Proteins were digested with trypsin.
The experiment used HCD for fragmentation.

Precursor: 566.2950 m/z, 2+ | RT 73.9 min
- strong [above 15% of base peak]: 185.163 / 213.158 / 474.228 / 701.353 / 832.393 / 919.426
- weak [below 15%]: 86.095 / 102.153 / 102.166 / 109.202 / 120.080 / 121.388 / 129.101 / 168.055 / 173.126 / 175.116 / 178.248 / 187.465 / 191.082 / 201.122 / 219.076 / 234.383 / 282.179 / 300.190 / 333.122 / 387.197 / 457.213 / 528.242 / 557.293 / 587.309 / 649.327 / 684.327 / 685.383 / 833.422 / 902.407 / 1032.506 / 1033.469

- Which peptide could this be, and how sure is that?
  VLSMNISPDR 99%

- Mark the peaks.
  919.43 → y8
185.16 → a2
474.23 → y4
701.35 → y6
213.16 → b2
832.39 → y7
587.31 → y5
175.12 → y1
387.20 → y3
300.19 → b3
1032.51 → y9
86.10 → Imm-L/I
333.12 → SMN internal
282.18 → b3-H2O
528.24 → b5-NH3
684.33 → y6-NH3
201.12 → LS internal
902.41 → y8-NH3
173.13 → LS-CO internal

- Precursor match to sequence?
  Expected m/z 566.2950; deviation 0.0 ppm.

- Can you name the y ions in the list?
  y1, y3, y4, y5, y6, y7, y8 and y9.